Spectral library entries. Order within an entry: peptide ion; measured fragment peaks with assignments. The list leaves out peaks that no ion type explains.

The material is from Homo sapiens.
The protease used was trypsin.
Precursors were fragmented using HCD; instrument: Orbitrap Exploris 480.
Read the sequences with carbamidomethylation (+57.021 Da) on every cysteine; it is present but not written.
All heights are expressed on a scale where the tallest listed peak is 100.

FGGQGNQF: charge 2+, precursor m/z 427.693
120.080 (100) imm F
166.086 (21) y1
205.097 (16) b2
277.116 (8) y2-NH3
177.099 (7) a2
186.088 (7) int. GQ
373.151 (5) b4-NH3
276.135 (5) y2-H2O
390.179 (5) b4
262.118 (5) b3
300.128 (5) int. QGN
243.108 (4) int. NQ
430.168 (4) b5-NH3
115.051 (4) int. GG
544.215 (4) b6-NH3
172.072 (3) int. GN
362.181 (3) a4
561.244 (2) b6
447.199 (2) b5
How sure: 98%

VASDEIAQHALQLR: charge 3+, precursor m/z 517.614
143.118 (100) a2
110.071 (79) imm H
647.349 (62) y11²⁺
175.119 (60) y1
171.112 (54) b2
936.546 (53) y8
737.445 (49) y6
332.108 (44) int. SDE
865.502 (44) y7
690.866 (39) y12²⁺
258.145 (35) b3
600.379 (30) y5
529.342 (26) y4
468.776 (20) y8²⁺
726.391 (17) y13²⁺
How sure: 99%

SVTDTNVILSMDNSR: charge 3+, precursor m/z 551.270
822.376 (100) y7
159.113 (87) a2
709.293 (85) y6
935.459 (32) y8
187.107 (28) b2
622.260 (21) y5
491.214 (20) y4
376.195 (19) y3
717.340 (18) b7
175.119 (14) y1
699.334 (14) b7-H2O
201.124 (13) int. VT
217.083 (12) int. TD
432.173 (12) int. TDTN
600.268 (10) b6-H2O
173.129 (9) int. VT-CO
486.214 (8) b5-H2O
185.164 (7) int. VI-CO
359.170 (7) y3-NH3
216.098 (7) int. TN
213.160 (5) int. VI
804.375 (5) y7-H2O
214.117 (5) int. NV
186.124 (5) int. NV-CO
How sure: 99%

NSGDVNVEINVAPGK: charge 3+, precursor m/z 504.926
301.186 (100) y3
372.223 (29) y4
585.332 (21) y6
147.113 (21) y1
374.131 (17) b4
698.416 (16) y7
204.133 (14) y2
473.197 (14) b5
202.082 (13) b2
129.102 (13) y1-H2O
587.240 (11) b6
174.087 (10) a2
570.211 (10) b6-NH3
130.086 (9) y1-NH3
186.123 (9) y2-H2O
471.292 (8) y5
686.301 (7) b7
669.289 (6) b7-NH3
456.174 (5) b5-NH3
357.176 (5) int. EIN
How sure: 99%

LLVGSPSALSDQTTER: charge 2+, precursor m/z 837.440
1204.581 (100) y11
227.175 (69) b2
199.180 (49) a2
1348.642 (48) y13
634.313 (30) y5
1107.533 (24) y10
603.291 (23) y11²⁺ M+1
602.795 (23) y11²⁺
949.462 (22) y8
1448.698 (21) y14 M+1
175.118 (20) y1
1447.691 (15) y14
1291.611 (15) y12
1020.493 (14) y9
749.346 (10) y6
256.130 (9) int. PSA
244.129 (8) int. VGS
1331.633 (8) y13-NH3
185.092 (8) int. SP
326.245 (7) b3
828.916 (7) p-NH3²⁺
442.304 (6) a5
238.118 (6) int. PSA-H2O
637.300 (5) y12-H2O²⁺
226.119 (5) int. VGS-H2O
1186.584 (5) y11-H2O
185.165 (4) int. LV-CO
357.215 (4) int. LVGS
405.213 (4) y3
157.097 (4) int. VG
470.297 (4) b5
213.161 (4) int. LV
How sure: 99%